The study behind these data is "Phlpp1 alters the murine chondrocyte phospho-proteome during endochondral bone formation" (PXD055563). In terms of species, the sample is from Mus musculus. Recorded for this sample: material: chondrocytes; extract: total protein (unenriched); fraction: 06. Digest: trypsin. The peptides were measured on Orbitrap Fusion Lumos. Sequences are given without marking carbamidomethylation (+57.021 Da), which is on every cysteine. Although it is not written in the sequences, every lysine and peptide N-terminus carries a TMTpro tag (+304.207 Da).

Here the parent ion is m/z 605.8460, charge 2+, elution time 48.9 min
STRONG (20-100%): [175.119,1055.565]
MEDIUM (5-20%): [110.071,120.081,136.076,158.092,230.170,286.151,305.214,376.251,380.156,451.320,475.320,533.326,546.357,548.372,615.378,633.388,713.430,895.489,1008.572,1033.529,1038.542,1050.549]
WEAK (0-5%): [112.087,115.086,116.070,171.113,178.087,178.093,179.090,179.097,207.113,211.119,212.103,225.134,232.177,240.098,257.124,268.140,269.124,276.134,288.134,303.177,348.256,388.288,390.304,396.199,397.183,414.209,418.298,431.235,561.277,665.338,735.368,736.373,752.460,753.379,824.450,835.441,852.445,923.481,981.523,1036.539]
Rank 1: AVASFQQR
Certainty: 99%
Modifications: only the fixed ones | Chemical formula: C47[13C]7H88N14[15N]2O15 | Explained intensity: 32% | Backbone bonds with an ion: 7 of 7 | Source protein: ATP-dependent RNA helicase DDX54 (Ddx54, Q8K4L0) | Taxon: Mus musculus | Precursor neutral mass: 1209.677 Da | Residues the ladder does not order: none
Peak identities:
  112.087 immonium R-NH3
  120.081 immonium F
  158.092 y1-NH3
  175.119 y1
  286.151 y2-NH3
  303.177 y2
  305.214 whole tag
  348.256 a1
  376.251 b1
  414.209 y3-NH3
  431.235 y3
  475.320 b2
  546.357 b3
  561.277 y4-NH3
  615.378 b4-H2O
  633.388 b4
  665.338 y5
  736.373 y6
  835.441 y7